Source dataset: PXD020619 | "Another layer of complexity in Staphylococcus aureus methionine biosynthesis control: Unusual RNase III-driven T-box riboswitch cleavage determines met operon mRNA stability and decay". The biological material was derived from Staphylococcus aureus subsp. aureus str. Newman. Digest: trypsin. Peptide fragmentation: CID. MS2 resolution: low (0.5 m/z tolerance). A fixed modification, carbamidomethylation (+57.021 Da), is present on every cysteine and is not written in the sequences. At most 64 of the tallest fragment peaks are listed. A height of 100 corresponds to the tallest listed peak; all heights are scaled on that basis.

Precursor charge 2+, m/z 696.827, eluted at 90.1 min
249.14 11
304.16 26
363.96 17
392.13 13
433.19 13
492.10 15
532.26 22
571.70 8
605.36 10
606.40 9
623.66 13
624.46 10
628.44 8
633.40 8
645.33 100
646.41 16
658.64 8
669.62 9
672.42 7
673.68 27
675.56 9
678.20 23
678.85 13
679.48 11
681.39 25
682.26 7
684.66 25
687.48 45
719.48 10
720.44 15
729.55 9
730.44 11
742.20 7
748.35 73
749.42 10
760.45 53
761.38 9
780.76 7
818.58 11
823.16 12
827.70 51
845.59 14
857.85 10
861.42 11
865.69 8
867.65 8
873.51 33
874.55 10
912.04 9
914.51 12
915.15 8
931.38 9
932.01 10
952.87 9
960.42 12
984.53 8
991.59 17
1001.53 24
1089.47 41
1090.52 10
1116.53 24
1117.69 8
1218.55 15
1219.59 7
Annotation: 304.16 y_2 +ER; 433.19 y_3 +E; 532.26 y_4 +V; 645.33 y_5 +I; 760.45 y_6 +D; 873.51 y_7 +L; 1001.53 y_8 +Q; 392.13 b_3 +M(+15.99)FD(-18.01); 633.40 b_5 +QL; 748.35 b_6 +D; 861.42 b_7 +I; 960.42 b_8 +V; 1089.47 b_9 +E; 1218.55 b_10 +E; 984.53 y_8-17; 492.10 a_4; 687.48 parent-18(2+); 646.41 y_5+i; 749.42 b_6+i; 761.38 y_6+i; 874.55 y_7+i; 1090.52 b_9+i; 1219.59 b_10+i
Best match: M(+15.99)FD(-18.01)QLDIVEER (confidence 0.65)
Observed mass: 1391.639 Da